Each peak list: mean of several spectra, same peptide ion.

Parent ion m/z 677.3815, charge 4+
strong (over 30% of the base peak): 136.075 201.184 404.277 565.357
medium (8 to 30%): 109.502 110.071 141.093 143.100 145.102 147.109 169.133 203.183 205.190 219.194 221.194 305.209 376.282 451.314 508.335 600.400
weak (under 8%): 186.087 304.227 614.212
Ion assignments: {"451.314": "y1 +K(itraq8)", "508.335": "y2 +G", "565.357": "y3 +G", "404.277": "b1 +(itraq8)-V", "600.400": "b3 +PV", "376.282": "a1", "186.087": "int. GQ", "110.071": "Imm-H", "136.075": "Imm-Y", "305.209": "whole tag"}
Potential peptides: {"(itraq8)-VPVYGIC(cam)MGHQLLGQALGGK(itraq8)": "90%"}
Formula: C107[13C]14H200N32[15N]2O31S2 | Share of listed intensity explained: 61% | Bond coverage: 5 of 19 | Protein: Carbamoyl phosphate synthase small chain, chloroplastic (CARA, Q9LVW7) | Location: 312-331 | Organism: Arabidopsis thaliana | Residues the ladder does not order: P2-V3, Y4-L17

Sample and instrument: Sampled organism(s): Arabidopsis thaliana. The data were collected using HCD fragmentation.